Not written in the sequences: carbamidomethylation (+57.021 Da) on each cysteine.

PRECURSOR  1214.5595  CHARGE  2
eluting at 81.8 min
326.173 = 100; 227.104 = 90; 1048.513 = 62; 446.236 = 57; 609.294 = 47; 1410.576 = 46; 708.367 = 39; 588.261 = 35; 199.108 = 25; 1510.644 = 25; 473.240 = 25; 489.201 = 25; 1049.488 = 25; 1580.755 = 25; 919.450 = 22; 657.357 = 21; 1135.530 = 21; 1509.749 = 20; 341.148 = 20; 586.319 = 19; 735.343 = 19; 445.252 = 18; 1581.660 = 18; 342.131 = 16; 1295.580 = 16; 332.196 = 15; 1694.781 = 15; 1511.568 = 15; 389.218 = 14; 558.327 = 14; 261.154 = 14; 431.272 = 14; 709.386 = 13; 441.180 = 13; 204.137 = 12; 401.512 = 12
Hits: {"FDPEVFLAVDCSPAGDVYGGQGK": "near certain, 99%"}
PTMs: only the fixed ones
Protein: Glutamyl-aminopeptidase (pepA, A0A0H2URN4)
Taxon: Streptococcus pneumoniae
Observed mass: 2427.104 Da
Stretches of unproven order: F1-E4, L7-A8, P13-D16, G22-K23
Matched peaks: 204.14 [y2], 332.20 [y3], 389.22 [y4], 446.24 [y5], 609.29 [y6], 708.37 [y7], 1048.51 [y11], 1135.53 [y12], 1295.58 [y13], 1410.58 [y14], 489.20 [b4], 588.26 [b5], 735.34 [b6], 919.45 [b8], 199.11 [int. PE-CO], 227.10 [int. PE], 326.17 [int. PEV], 341.15 [int. PAGD], 342.13 [int. DPE], 473.24 [int. PEVF]

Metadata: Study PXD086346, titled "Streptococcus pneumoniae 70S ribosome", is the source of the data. The sample analysed here came from Streptococcus pneumoniae TIGR4. Protease used: trypsin. Recorded on Q Exactive HF.